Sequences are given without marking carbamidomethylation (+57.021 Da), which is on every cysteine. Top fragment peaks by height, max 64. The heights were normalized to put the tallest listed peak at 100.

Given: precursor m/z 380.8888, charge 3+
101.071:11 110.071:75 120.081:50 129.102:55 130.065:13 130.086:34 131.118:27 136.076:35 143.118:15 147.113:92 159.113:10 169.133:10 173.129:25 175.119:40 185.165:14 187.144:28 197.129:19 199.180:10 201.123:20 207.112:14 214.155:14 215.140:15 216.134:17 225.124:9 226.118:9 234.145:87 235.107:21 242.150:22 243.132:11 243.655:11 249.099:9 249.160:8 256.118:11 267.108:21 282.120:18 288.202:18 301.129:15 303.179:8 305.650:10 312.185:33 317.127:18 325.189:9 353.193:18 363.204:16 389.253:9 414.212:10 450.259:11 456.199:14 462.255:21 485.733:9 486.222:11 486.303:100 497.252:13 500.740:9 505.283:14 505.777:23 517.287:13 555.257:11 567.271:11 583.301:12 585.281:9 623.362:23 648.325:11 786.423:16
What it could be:
* LQIYHPTLR 99%
PTMs: none
Monoisotopic mass: 1139.6451 Da
Intensity explained: 35%
Backbone bonds with an ion: 7 of 8
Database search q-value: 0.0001
Measured neutral mass: 1139.645 Da
Order taken from the database: L1-Q2
Interpreted peaks:
| m/z | ion |
|---|---|
| 486.303 | y4 |
| 110.071 | immonium H |
| 175.119 | y1 |
| 136.076 | immonium Y |
| 312.185 | y5++ |
| 505.777 | y8-NH3++ |
| 623.362 | y5 |
| 242.150 | b2 |
| 288.202 | y2 |
| 786.423 | y6 |
| 505.283 | y8-H2O++ |
| 214.155 | a2 |
| 243.655 | y4++ |
| 101.071 | immonium Q |
| 450.259 | y7++ |
| 414.212 | int IYH |
| 225.124 | b2-NH3 |
| 389.253 | y3 |
| 303.179 | y5-H2O++ |

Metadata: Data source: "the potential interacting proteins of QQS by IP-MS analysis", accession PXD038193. The analysed material came from Arabidopsis thaliana. Recorded for this sample: material: anthers; time: flower stage 12-15; genotype: wild type; extract: anti-FLAG immunoprecipitation. Protease for the digest: trypsin. Note that the data were acquired on LTQ with HCD fragmentation.